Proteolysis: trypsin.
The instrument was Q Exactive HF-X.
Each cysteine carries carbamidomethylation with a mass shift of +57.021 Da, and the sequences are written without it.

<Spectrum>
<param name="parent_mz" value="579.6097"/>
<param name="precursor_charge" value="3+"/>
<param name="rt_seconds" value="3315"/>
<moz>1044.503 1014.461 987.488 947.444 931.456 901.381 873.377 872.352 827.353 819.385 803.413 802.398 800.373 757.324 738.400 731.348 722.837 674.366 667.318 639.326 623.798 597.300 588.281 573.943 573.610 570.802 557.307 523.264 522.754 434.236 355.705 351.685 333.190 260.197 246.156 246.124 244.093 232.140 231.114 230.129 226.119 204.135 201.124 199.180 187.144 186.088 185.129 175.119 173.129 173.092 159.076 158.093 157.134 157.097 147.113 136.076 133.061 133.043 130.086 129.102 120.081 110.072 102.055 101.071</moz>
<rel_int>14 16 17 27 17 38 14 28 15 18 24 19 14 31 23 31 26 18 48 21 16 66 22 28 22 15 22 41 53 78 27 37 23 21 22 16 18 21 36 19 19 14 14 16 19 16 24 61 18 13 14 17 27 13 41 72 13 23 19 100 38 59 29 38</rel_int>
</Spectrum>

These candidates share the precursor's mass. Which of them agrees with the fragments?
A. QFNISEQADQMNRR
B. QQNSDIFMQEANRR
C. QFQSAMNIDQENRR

Option C, QFQSAMNIDQENRR.

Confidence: 99%
Assignments: y1 at 175.119 | y5²⁺ at 351.685 | y8 at 1044.503 | y8²⁺ at 522.754 | y9²⁺ at 588.281 | y10²⁺ at 623.798 | y11²⁺ at 667.318 | y12²⁺ at 731.348 | y1-NH3 at 158.093 | y6-NH3 at 800.373 | y12-NH3²⁺ at 722.837 | a1 at 101.071 | prec-H2O³⁺ at 573.610 | prec-NH3³⁺ at 573.943 | immonium E at 102.055 | immonium F at 120.081